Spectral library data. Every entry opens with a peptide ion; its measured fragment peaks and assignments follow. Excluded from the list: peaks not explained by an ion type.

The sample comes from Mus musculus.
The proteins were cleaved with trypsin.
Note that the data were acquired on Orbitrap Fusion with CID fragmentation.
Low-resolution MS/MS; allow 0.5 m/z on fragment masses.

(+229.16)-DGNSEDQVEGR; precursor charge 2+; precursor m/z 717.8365
232.25  20 <y2>, 344.20  6 <y3-NH3>, 345.34  14 <b1>, 499.38  3 <b3-NH3>, 516.26  13 <b3>,
570.25  18 <y5-H2O>, 571.23  20 <y5-NH3>, 588.27  86 <y5>, 603.20  4 <b4>, 703.33  28 <y6>,
709.07  90 <prec-H2O^2>, 732.47  23 <b5>, 829.33  5 <b6-H2O>, 847.36  100 <b6>, 957.53  3 <b7-H2O>,
975.29  21 <b7>, 1016.40  4 <y9-NH3>, 1074.46  20 <b8>, 1090.56  29 <y10>, 1091.53  8 <y10 isotope>,
1203.54  52 <b9>, 1260.53  8 <b10>
P(correct): 99%

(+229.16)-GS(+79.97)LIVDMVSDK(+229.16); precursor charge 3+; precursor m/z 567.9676
289.63  2 <y3^2>, 376.23  9 <y1>, 377.18  3 <y1 isotope>, 447.58  4 <b6^2>, 491.25  27 <y2>,
492.35  7 <y2 isotope>, 513.43  100 <b7^2>, 553.77  2 <b8-H2O^2>, 560.32  4 <y3-H2O>, 578.27  67 <y3>,
579.27  30 <y3 isotope>, 606.25  24 <b9^2>, 677.25  6 <y4>, 678.27  2 <y4 isotope>, 779.30  5 <b5>,
780.46  2 <b5 isotope>, 894.45  14 <b6>, 1025.43  18 <b7>, 1026.34  13 <b7 isotope>
P(correct): 99%